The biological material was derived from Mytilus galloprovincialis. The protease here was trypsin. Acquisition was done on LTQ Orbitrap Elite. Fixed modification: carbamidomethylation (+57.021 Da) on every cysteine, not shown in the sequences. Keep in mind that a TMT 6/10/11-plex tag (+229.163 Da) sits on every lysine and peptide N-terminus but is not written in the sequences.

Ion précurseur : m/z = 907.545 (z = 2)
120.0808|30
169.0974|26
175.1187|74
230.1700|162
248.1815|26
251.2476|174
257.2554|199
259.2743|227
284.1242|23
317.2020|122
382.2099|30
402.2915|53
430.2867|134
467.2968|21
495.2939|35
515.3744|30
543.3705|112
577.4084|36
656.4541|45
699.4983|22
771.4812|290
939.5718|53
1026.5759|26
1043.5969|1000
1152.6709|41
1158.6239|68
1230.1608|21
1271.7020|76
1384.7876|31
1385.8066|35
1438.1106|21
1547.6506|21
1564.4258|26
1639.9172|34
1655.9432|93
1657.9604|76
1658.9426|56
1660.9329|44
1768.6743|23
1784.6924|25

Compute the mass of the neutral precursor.
1813.075 Da [(m/z − 1.00728) × 2].

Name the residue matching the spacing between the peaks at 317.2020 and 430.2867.
The residue matching the gap of 113.0847 is leucine or isoleucine (L/I), residue mass 113.0841.

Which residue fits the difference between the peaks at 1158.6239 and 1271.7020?
It works out to 113.0781, which fits leucine or isoleucine (L/I) (residue mass 113.0841).

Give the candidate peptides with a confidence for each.
1. SLLLDPAVNLVFQR 99%

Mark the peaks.
* 175.12 = y1
* 1043.60 = y9
* 1158.62 = y10
* 1271.70 = y11
* 1384.79 = y12
* 317.20 = b1
* 430.29 = b2
* 543.37 = b3
* 656.45 = b4
* 771.48 = b5
* 939.57 = b7
* 1152.67 = b9
* 1026.58 = y9-NH3
* 402.29 = a2
* 515.37 = a3
* 169.10 = int PA
* 284.12 = int DPA
* 382.21 = int PAVN
* 495.29 = int PAVNL
* 120.08 = immonium F
* 230.17 = cleaved tag

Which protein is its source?
Pre-mRNA-splicing regulator WTAP (MGAL_10B071733, A0A8B6BUD6), residues 93 to 106.

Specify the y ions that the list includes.
y1, y9, y10, y11 and y12.

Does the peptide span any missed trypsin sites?
It has none.